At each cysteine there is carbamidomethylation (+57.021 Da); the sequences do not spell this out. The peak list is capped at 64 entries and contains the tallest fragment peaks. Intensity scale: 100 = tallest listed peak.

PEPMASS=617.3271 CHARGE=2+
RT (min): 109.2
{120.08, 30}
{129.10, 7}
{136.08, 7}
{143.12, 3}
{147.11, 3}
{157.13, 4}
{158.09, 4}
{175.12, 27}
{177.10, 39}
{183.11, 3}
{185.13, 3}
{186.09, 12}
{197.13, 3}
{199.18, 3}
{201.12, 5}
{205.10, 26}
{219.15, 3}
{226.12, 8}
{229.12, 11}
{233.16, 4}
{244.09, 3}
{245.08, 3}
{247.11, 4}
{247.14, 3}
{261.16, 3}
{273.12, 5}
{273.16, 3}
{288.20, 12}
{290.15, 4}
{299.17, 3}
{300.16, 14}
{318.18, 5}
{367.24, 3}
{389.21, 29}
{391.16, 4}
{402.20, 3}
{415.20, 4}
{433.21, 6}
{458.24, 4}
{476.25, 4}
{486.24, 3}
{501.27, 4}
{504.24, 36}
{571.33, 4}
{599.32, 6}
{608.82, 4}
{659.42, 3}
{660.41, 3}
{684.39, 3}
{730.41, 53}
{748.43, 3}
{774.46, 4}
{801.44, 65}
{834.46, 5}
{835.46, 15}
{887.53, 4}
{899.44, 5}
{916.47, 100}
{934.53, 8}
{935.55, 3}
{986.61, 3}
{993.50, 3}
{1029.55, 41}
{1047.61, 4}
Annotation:
* 175.12 = y(1)
* 290.15 = y(2)
* 389.21 = y(3)
* 801.44 = y(7)
* 916.47 = y(8)
* 1029.55 = y(9)
* 205.10 = b(2)
* 318.18 = b(3)
* 433.21 = b(4)
* 504.24 = b(5)
* 730.41 = b(7)
* 158.09 = y(1)-NH3
* 273.12 = y(2)-NH3
* 300.16 = y(5)-H2O 2+
* 899.44 = y(8)-NH3
* 415.20 = b(4)-H2O
* 486.24 = b(5)-H2O
* 599.32 = b(6)-H2O
* 177.10 = a(2)
* 476.25 = a(5)
* 157.13 = int(AL-CO)
* 185.13 = int(AL)
* 201.12 = int(LD-CO)
* 229.12 = int(LD)
* 233.16 = int(FL-CO)
* 261.16 = int(FL)
* 120.08 = immonium F
Top hit: GFLDALIDVDR
Conf.: firm, 99%
Modified residues: none
Elemental formula: C55H88N14O18
Monoisotopic mass: 1232.6401 Da
Precursor mass error: -0.4 ppm
Share of listed intensity explained: 76%
Bonds covered: 8 of 10
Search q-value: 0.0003
Measured neutral mass: 1232.640 Da
Cleavage: one end was not made by the enzyme

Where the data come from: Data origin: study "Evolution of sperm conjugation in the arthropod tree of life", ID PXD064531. Sample conditions: organism: Cuerna striata; material: spermatostyles (pooled from several males); extract: SDS-PAGE gel slice, in-gel tryptic digest; fraction: gel slice 4. Proteolytic enzyme: trypsin. Instrument = Orbitrap Fusion Lumos.